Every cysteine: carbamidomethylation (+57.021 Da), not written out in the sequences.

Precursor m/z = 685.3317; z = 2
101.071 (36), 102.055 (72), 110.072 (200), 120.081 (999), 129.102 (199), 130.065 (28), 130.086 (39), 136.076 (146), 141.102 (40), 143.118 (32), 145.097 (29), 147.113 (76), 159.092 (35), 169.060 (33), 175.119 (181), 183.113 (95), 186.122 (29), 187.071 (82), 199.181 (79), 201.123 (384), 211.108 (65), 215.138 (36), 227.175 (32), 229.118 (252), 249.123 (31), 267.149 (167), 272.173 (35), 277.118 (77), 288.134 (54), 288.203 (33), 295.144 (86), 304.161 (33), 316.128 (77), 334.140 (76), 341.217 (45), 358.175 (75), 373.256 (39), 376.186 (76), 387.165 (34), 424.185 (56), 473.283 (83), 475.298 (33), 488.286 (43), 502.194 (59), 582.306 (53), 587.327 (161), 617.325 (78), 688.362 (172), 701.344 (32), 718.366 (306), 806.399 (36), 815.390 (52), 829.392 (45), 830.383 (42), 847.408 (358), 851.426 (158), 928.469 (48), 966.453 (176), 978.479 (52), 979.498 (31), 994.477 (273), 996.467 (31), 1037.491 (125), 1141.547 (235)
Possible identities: {"EVFFEMNGQLR": 0.99}
PTMs: none | Chemical formula: C61H92N16O18S | Calculated mass: 1368.6496 Da | Explained intensity: 60% | Backbone bonds with an ion: 8 of 10 | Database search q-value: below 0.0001 | From protein: Pyruvate carboxylase (100115516, A0A7M7TEM9) | Location: 1093-1103 | Taxon: Nasonia vitripennis
Assignments:
101.071 36 immonium Q
102.055 72 a1
110.072 200 ?
120.081 999 immonium F
129.102 199 ?
130.065 28 ?
130.086 39 ?
136.076 146 ?
141.102 40 ?
143.118 32 ?
145.097 29 ?
147.113 76 ?
159.092 35 ?
169.060 33 ?
175.119 181 y1
183.113 95 ?
186.122 29 ?
187.071 82 ?
199.181 79 ?
201.123 384 a2
211.108 65 b2-H2O
215.138 36 ?
227.175 32 ?
229.118 252 b2
249.123 31 int. FE-CO
267.149 167 int. FF-CO
272.173 35 ?
277.118 77 int. FE
288.134 54 ?
288.203 33 y2
295.144 86 int. FF
304.161 33 ?
316.128 77 ?
334.140 76 ?
341.217 45 ?
358.175 75 b3-H2O
373.256 39 ?
376.186 76 b3
387.165 34 ?
424.185 56 int. FFE
473.283 83 y4
475.298 33 ?
488.286 43 ?
502.194 59 ?
582.306 53 ?
587.327 161 y5
617.325 78 ?
688.362 172 ?
701.344 32 y6-NH3
718.366 306 y6
806.399 36 ?
815.390 52 ?
829.392 45 y7-H2O
830.383 42 y7-NH3
847.408 358 y7
851.426 158 ?
928.469 48 ?
966.453 176 ?
978.479 52 ?
979.498 31 ?
994.477 273 y8
996.467 31 ?
1037.491 125 ?
1141.547 235 y9

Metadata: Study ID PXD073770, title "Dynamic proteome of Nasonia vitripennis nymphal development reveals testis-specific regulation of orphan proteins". Species of origin: Nasonia vitripennis. Cleavage enzyme: trypsin. The instrument used was Q Exactive HF.